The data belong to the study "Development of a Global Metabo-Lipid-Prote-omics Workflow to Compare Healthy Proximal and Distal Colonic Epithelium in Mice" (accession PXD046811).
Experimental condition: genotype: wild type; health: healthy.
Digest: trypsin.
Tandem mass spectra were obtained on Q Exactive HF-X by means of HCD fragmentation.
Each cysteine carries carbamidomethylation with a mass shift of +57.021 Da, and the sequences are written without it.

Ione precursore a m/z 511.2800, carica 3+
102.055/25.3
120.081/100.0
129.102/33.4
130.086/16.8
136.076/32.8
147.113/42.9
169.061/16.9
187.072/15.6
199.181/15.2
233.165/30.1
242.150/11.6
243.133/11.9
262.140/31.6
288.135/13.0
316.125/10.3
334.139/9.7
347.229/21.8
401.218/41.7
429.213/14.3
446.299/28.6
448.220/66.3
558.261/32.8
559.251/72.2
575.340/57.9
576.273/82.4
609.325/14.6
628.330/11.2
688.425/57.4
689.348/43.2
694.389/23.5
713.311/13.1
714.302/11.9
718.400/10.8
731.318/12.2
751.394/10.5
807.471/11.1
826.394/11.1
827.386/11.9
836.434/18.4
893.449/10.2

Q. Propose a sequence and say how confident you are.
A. QKTEDELLEVSLK [secure, 99%]

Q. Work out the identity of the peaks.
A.
120.081,b(2)-H2O^2
575.340,y(5)
688.425,y(6)
147.113,y(1)
129.102,y(1)-H2O
446.299,y(4)
102.055,E immonium
347.229,y(3)
130.086,y(1)-NH3
713.311,b(6)-H2O
731.318,b(6)
827.386,b(7)-NH3
826.394,b(7)-H2O
Likely co-fragmented peptide: EGFIQWDK (2+), giving b(2) 187.072, y(2) 262.140, b(3) 334.139, y(3) 448.220, y(6) 836.434, y(7) 893.449